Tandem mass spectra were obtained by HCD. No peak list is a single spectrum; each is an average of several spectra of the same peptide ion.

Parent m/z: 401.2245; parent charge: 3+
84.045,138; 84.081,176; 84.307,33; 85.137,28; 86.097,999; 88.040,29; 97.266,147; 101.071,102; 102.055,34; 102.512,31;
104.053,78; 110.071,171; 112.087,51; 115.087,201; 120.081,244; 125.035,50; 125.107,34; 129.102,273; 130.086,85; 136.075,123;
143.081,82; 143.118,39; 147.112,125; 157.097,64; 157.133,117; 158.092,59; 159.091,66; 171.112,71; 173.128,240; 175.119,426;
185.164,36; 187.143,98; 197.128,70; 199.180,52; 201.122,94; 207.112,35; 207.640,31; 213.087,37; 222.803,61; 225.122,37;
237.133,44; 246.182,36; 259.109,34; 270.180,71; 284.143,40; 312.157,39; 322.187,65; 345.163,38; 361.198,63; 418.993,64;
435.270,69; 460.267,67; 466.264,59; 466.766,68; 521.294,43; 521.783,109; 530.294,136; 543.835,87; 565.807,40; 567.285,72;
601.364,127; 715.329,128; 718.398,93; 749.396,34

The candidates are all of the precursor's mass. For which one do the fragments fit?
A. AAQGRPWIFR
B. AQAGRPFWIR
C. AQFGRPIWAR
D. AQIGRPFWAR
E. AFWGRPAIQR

Candidate A.

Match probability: 99%
Explained peaks: 86.097: immonium L/I, 175.119: y1, 120.081: immonium F, 115.087: a2, 84.045: immonium Q-NH3, 530.294: y8(2+), 521.783: y8-NH3(2+), 101.071: immonium Q, 718.398: y5, 143.081: b2, 435.270: y3, 466.766: y7(2+)+i, 159.091: immonium W, 322.187: y2, 158.092: y1-NH3, 466.264: y7(2+), 112.087: immonium R-NH3, 565.807: y9(2+), 284.143: internal PW